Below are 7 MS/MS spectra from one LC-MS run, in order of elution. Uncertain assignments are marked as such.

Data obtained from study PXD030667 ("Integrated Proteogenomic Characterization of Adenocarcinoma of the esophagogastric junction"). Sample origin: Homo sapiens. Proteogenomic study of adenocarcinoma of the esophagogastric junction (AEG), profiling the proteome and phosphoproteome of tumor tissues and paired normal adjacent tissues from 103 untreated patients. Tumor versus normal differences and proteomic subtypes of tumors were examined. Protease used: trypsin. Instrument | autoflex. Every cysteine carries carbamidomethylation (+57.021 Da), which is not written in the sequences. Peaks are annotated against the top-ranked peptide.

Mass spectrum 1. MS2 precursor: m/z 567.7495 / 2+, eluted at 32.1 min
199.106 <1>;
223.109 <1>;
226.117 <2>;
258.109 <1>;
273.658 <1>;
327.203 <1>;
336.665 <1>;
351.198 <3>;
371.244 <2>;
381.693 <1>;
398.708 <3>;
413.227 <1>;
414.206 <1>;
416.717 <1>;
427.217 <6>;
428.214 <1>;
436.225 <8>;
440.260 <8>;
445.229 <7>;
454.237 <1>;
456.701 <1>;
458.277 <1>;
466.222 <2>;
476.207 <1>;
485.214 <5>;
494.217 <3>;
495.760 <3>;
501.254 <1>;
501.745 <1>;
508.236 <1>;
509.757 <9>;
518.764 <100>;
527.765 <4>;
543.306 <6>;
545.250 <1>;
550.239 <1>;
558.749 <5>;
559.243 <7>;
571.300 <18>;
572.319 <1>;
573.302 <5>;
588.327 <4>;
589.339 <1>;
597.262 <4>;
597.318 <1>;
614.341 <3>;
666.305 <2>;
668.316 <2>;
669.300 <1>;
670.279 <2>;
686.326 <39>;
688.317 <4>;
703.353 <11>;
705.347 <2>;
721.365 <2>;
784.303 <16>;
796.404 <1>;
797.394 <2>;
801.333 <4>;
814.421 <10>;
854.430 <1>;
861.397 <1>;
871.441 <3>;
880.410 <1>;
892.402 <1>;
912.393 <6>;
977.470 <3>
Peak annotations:
518.764 → precursor-98(2+)
686.326 → b6-98
571.300 → b5-98
784.303 → b6
814.421 → b7-98
436.225 → b8-98(2+)
440.260 → b4-98
559.243 → precursor-17(2+)
912.393 → b7
485.214 → b8(2+)
558.749 → precursor-18(2+)
597.262 → y5
871.441 → b8-98
351.198 → y3
466.222 → y4
371.244 → b3
476.207 → b8-18(2+)
223.109 → y2
880.410 → y8-98
456.701 → b7(2+)
Candidates:
1. RTLS(+79.97)MDKGF: 90%
2. RT(+79.97)LSMDKGF: 10%
The doubt is over which residue is modified.
Backbone bonds with an ion: 6 of 8; Species: Homo sapiens; Observed mass: 1133.484 Da; Residues whose order the peaks leave open: R1-L3

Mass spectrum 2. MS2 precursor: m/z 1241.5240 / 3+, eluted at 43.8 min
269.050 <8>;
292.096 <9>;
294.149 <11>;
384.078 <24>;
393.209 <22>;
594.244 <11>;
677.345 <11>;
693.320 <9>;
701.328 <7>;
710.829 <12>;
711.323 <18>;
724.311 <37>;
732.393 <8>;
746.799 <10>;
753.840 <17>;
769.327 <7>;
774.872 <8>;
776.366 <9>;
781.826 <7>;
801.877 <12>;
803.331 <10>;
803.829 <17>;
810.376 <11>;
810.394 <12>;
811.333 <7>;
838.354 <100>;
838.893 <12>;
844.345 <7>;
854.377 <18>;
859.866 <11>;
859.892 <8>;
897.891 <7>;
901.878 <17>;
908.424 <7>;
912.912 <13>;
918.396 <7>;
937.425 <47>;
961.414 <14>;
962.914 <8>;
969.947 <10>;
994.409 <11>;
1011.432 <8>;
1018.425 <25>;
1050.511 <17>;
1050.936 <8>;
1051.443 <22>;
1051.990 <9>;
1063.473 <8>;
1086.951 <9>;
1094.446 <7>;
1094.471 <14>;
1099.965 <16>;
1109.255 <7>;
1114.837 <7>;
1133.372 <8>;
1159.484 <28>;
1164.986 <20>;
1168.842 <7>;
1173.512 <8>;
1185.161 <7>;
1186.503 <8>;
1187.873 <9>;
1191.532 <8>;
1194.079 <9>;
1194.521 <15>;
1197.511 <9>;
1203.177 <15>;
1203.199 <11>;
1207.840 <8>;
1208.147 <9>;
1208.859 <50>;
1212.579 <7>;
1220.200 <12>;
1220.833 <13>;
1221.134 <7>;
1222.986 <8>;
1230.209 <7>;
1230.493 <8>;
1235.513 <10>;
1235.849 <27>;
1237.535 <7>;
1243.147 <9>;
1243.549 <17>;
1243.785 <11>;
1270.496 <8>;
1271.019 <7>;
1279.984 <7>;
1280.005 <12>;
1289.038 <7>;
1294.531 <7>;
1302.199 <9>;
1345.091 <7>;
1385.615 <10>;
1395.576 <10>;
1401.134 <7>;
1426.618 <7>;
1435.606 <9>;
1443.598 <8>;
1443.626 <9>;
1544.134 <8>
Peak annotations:
838.354 → y7
1208.859 → precursor-98(3+)
937.425 → y8
724.311 → y6
1159.484 → b11
1235.849 → precursor-17(3+)
1018.425 → b20(2+)
384.078 → b3
393.209 → y3
711.323 → b8-98
1050.511 → y9
803.829 → b16-17(2+) M+1
1099.965 → b21(2+)
961.414 → b19(2+)
1094.471 → y19(2+)
994.409 → y17(2+)
859.866 → b17-17(2+)
294.149 → y2
1395.576 → y12
1235.513 → precursor-18(3+)
803.331 → b16-17(2+)
1207.840 → y33(3+)
1230.493 → y22-17(2+)
1270.496 → b24-18(2+)
1050.936 → y18(2+)
1186.503 → y21-18(2+)
269.050 → b2
1271.019 → b24-17(2+)
844.345 → y14(2+)
Candidates:
1. TS(+79.97)DPSAAVNHVSSTTSLGENYEDDDLVNSDEVM(+15.99)K: 50%
2. T(+79.97)SDPSAAVNHVSSTTSLGENYEDDDLVNSDEVM(+15.99)K: 35%
3. TSDPS(+79.97)AAVNHVSSTTSLGENYEDDDLVNSDEVM(+15.99)K: 10%
The doubt is over which residue is modified.
Species: Homo sapiens; Observed mass: 3721.550 Da

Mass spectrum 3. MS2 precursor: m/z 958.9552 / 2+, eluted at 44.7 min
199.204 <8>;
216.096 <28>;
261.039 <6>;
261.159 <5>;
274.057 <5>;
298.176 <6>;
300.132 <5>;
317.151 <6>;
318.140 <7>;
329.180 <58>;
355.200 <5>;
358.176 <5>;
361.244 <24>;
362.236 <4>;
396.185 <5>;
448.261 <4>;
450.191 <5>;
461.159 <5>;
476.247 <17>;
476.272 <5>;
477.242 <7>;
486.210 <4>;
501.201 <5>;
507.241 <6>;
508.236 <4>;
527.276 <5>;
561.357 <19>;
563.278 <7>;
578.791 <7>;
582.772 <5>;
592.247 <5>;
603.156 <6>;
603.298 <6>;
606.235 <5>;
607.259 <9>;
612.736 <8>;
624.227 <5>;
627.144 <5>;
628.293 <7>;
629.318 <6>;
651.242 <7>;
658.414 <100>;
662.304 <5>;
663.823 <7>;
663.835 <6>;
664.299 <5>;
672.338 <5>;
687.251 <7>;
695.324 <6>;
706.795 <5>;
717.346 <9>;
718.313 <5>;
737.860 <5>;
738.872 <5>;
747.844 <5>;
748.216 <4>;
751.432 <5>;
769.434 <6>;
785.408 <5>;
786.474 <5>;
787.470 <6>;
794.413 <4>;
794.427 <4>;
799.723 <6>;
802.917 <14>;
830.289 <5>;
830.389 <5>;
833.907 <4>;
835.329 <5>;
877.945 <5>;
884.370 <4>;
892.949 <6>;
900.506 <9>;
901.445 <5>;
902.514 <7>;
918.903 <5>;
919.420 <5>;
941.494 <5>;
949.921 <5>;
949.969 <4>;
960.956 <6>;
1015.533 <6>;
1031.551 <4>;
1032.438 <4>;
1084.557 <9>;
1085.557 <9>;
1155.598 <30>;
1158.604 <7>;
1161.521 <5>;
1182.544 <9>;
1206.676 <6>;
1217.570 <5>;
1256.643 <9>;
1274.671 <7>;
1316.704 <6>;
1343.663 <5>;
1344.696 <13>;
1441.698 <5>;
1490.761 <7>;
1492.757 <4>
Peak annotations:
658.414 → y6
329.180 → b3
1155.598 → y11-98
216.096 → b2
361.244 → y3
561.357 → y5
476.247 → b4
1256.643 → y12-98
1085.557 → y10-98 M+1
717.346 → b7-18
1084.557 → y10-98
900.506 → y8
563.278 → b5
1015.533 → y9
298.176 → internal PTV
769.434 → y7-17
1343.663 → y13-98
786.474 → y7
672.338 → y13-98(2+)
261.159 → internal IF
Candidates:
1. SQIFSTAS(+79.97)DNQPTVTIK: 95%
Backbone bonds with an ion: 10 of 16; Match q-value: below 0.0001; Species: Homo sapiens; Observed mass: 1915.896 Da; Residues whose order the peaks leave open: S1-Q2, T6-S8, T13-V14, T15-K17

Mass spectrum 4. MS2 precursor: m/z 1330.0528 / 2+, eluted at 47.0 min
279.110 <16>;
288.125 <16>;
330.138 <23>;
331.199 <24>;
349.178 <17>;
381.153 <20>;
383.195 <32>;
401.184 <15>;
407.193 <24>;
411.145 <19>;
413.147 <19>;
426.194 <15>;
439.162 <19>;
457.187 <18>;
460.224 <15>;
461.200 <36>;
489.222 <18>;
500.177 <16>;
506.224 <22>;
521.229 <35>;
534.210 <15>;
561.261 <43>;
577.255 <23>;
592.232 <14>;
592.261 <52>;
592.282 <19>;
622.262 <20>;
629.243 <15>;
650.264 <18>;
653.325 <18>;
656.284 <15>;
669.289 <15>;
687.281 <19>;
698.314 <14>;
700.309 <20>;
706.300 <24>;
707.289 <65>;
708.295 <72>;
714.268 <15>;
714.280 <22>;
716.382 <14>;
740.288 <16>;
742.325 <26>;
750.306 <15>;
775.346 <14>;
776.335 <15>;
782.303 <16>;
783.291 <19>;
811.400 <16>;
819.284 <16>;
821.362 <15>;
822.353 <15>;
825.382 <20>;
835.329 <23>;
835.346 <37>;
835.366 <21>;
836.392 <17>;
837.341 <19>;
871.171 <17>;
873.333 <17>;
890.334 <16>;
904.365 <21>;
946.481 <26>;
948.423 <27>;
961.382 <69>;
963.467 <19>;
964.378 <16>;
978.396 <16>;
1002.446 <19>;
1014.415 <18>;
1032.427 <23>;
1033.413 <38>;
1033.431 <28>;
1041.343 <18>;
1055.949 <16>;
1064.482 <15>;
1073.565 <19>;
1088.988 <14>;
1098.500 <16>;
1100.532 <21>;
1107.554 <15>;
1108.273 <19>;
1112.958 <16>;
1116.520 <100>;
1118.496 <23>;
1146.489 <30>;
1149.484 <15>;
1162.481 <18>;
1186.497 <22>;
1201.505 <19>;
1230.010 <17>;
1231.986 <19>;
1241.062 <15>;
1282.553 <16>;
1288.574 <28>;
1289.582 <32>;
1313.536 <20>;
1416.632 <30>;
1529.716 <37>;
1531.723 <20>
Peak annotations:
1116.520 → y11
961.382 → b10-98
707.289 → y7
592.261 → y6
1529.716 → y15
835.346 → y8
521.229 → y5
1289.582 → y13 M+1
1416.632 → y14
1033.431 → b11-98 M+1
1288.574 → y13
948.423 → y9
1032.427 → b11-98
506.224 → b5
1186.497 → y23(2+)
700.309 → y14-17(2+)
1002.446 → y10-17
1041.343 → b10-18
836.392 → y17(2+)
349.178 → y3
1098.500 → y11-18
890.334 → b9-98
1112.958 → y22(2+)
Candidates:
1. GTEFAES(+79.97)ADAALQGDPALQDAGDSSR: 98%
Backbone bonds with an ion: 14 of 25; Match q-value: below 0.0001; Species: Homo sapiens; Observed mass: 2658.091 Da; Residues whose order the peaks leave open: G1-E3, E6-D9, G14-D15, P16-A17, G22-D23, S24-R26

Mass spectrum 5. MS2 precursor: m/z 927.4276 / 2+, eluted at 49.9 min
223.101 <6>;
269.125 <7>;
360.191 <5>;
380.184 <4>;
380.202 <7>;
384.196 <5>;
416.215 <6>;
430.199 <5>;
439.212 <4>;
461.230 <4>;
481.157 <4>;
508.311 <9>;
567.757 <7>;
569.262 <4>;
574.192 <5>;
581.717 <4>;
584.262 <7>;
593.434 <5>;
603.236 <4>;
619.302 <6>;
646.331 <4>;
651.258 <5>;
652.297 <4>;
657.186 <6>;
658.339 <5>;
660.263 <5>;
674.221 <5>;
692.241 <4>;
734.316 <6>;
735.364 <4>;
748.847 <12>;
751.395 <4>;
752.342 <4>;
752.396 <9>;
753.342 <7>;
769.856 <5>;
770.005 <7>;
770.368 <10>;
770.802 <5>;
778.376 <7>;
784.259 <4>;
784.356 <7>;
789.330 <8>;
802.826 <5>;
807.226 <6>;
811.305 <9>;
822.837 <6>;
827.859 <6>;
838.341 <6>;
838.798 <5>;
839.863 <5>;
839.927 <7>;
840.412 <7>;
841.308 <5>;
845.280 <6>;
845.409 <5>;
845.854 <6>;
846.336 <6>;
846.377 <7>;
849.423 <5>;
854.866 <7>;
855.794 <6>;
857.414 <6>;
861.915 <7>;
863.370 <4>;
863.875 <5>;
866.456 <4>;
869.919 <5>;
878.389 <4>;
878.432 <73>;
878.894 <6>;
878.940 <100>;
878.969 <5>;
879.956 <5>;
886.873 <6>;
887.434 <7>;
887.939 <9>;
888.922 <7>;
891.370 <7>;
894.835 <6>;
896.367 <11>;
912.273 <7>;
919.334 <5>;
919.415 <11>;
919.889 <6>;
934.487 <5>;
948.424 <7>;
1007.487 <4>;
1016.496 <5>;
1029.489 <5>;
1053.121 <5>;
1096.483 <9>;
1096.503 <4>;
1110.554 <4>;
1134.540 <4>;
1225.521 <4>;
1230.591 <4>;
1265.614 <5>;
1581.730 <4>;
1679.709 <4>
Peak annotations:
878.940 → precursor-98(2+) M+1
878.432 → precursor-98(2+)
748.847 → b13-98(2+)
508.311 → y4
789.330 → b13-17(2+)
567.757 → b10-98(2+)
891.370 → b7
778.376 → y13-18(2+)
845.854 → b14-17(2+)
1110.554 → y9
751.395 → y6
1134.540 → b10-98
646.331 → b6-98
Candidates:
1. S(+79.97)IYGSRFPDENFTLK: 60%
2. SIYGS(+79.97)RFPDENFTLK: 30%
The doubt is over which residue is modified.
Species: Homo sapiens; Observed mass: 1852.841 Da

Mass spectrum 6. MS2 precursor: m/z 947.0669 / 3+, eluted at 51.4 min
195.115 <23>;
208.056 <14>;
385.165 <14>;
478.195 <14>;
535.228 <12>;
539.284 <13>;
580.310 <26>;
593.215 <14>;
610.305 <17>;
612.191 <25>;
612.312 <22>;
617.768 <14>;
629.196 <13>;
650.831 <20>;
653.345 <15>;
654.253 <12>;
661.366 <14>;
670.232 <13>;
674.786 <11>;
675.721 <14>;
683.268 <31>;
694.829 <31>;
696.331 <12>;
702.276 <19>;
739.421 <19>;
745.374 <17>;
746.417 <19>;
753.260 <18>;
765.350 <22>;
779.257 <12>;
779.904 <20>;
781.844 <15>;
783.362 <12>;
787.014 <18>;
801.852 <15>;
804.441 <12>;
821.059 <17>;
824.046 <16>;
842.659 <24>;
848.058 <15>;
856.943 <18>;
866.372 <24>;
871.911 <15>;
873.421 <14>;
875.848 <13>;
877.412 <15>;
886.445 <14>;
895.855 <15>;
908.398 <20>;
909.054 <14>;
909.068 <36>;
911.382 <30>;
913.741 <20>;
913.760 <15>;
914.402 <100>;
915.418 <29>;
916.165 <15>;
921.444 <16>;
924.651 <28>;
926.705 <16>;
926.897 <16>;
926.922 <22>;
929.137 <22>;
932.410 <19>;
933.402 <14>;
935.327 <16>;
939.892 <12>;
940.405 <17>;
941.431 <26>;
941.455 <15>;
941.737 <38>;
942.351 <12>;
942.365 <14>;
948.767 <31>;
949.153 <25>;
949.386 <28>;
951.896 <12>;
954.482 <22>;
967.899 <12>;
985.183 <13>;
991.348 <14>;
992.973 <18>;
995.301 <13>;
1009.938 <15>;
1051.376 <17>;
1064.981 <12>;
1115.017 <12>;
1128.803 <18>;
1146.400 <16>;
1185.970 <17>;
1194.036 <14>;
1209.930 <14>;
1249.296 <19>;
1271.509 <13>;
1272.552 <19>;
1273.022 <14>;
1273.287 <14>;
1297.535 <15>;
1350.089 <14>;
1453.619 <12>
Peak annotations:
914.402 → precursor-98(3+)
694.829 → y12(2+)
612.191 → b5
866.372 → y15-18(2+)
824.046 → y21(3+)
385.165 → b4-98
939.892 → y16(2+)
1064.981 → y18(2+)
Candidates:
1. DSS(+79.97)LEVLHEMDDYGNTPLHCAVEK: 30%
2. DS(+79.97)SLEVLHEMDDYGNTPLHCAVEK: 25%
3. PRSSRPSSSQS(+79.97)TEGMEGAGGNGSSNVHV: 15%
4. anything else: 30%
Observed mass: 2838.179 Da

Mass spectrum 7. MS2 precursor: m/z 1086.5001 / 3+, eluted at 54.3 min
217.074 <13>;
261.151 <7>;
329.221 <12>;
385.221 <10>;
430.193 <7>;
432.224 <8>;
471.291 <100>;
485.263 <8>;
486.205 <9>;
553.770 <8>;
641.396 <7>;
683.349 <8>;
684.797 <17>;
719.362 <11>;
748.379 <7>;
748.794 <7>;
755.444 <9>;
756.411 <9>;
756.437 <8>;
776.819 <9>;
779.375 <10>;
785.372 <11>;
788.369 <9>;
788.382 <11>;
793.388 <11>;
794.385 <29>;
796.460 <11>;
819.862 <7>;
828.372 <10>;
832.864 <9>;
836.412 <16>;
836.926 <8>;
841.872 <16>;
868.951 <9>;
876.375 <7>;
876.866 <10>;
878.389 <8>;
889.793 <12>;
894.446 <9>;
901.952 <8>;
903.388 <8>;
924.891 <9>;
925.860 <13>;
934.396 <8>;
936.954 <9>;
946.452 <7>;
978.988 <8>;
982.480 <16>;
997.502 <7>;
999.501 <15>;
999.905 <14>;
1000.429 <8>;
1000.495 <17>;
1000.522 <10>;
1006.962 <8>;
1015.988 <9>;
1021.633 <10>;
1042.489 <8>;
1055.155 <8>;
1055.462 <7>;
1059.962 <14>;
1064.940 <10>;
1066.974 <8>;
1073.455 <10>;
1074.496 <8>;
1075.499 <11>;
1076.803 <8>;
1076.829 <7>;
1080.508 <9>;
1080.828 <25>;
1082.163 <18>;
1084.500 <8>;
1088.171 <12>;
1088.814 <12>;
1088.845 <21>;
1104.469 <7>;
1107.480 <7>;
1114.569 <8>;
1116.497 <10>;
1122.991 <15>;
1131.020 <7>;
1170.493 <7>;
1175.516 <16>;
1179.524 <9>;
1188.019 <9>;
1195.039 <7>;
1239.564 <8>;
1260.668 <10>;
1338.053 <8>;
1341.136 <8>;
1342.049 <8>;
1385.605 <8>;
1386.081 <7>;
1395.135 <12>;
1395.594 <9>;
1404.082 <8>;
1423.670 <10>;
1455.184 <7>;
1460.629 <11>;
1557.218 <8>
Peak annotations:
471.291 → y4
1080.828 → precursor-17(3+)
684.797 → b12(2+)
836.412 → b16-98(2+)
841.872 → b15(2+)
982.480 → y9-17
999.501 → y9
329.221 → b3
788.382 → y14(2+)
793.388 → b7
796.460 → b8-98
1064.940 → b19-17(2+)
779.375 → y14-18(2+)
876.866 → b16-17(2+)
1073.455 → b19(2+)
776.819 → b14-17(2+)
936.954 → y17-17(2+)
1080.508 → precursor-18(3+)
755.444 → y7
894.446 → b8
832.864 → b15-18(2+)
901.952 → y16(2+)
1239.564 → b11
1385.605 → b25-17(2+)
1074.496 → y19(2+)
485.263 → b5-98
876.375 → b16-18(2+)
261.151 → y2
641.396 → y6
430.193 → internal LSND
Candidates:
1. KVTSS(+79.97)PITSEEESNLSNDFIDENGLPINK: 70%
2. KVTS(+79.97)SPITSEEESNLSNDFIDENGLPINK: 20%
The doubt is over which residue is modified.
Species: Homo sapiens; Observed mass: 3256.478 Da